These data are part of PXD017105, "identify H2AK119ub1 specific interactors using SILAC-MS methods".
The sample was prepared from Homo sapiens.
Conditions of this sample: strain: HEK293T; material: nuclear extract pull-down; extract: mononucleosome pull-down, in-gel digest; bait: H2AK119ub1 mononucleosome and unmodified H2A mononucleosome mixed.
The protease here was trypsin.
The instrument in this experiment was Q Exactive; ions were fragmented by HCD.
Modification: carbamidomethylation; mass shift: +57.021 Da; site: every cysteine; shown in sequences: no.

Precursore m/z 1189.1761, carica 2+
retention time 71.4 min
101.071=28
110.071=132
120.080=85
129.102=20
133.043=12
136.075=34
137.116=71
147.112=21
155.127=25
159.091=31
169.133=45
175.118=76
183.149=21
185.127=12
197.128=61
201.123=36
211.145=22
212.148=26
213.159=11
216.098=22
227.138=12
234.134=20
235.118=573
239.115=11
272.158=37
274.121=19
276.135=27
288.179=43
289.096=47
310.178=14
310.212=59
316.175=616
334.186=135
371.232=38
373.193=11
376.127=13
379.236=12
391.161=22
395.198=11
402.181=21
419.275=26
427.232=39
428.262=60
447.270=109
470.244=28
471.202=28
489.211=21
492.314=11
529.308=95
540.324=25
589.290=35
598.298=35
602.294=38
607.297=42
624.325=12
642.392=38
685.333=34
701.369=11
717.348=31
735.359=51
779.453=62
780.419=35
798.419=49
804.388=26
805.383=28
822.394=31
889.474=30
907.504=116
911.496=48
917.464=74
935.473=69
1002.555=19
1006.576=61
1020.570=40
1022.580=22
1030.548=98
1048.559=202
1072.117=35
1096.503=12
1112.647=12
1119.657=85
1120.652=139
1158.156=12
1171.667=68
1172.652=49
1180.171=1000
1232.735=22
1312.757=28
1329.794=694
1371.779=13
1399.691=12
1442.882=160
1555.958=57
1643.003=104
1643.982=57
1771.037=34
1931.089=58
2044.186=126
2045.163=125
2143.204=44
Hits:
  HPVLCQSLLPILVQHITGPVR: confident
Calculated mass: 2376.3464 Da
Error: -3.7 ppm
Explained intensity: 82%
Backbone bonds with an ion: 18 of 20
Protein: Myb-binding protein 1A (MYBBP1A, Q9BQG0)
Explained peaks:
* 101.071 = imm. Q
* 110.071 = imm. H
* 133.043 = imm. C(cam)
* 169.133 = internal PV-CO
* 175.118 = y1
* 183.149 = internal LP-CO
* 197.128 = internal PV
* 201.123 = internal SL
* 211.145 = internal LP
* 213.159 = internal VL
* 216.098 = internal QS
* 235.118 = b2
* 272.158 = internal ITG
* 274.121 = internal LC
* 289.096 = internal CQ
* 310.212 = internal PVL
* 316.175 = b3-H2O
* 334.186 = b3
* 376.127 = internal CQS
* 402.181 = internal LCQ
* 419.275 = a4
* 428.262 = y4
* 447.270 = b4
* 470.244 = internal PVLC
* 489.211 = internal LCQS
* 529.308 = y5
* 589.290 = b5-H2O
* 598.298 = internal PVLCQ
* 607.297 = b5
* 642.392 = y6
* 685.333 = internal PVLCQS
* 717.348 = b6-H2O
* 735.359 = b6
* 779.453 = y7
* 804.388 = b7-H2O
* 822.394 = b7
* 907.504 = y8
* 917.464 = b8-H2O
* 935.473 = b8
* 1006.576 = y9
* 1022.580 = y18++
* 1030.548 = b9-H2O
* 1048.559 = b9
* 1072.117 = y19++
* 1119.657 = y10
* 1120.652 = y20++
* 1180.171 = p-H2O++
* 1232.735 = y11
* 1312.757 = y12-NH3
* 1329.794 = y12
* 1371.779 = b12
* 1442.882 = y13
* 1555.958 = y14
* 1643.003 = y15
* 1771.037 = y16
* 1931.089 = y17
* 2044.186 = y18
* 2143.204 = y19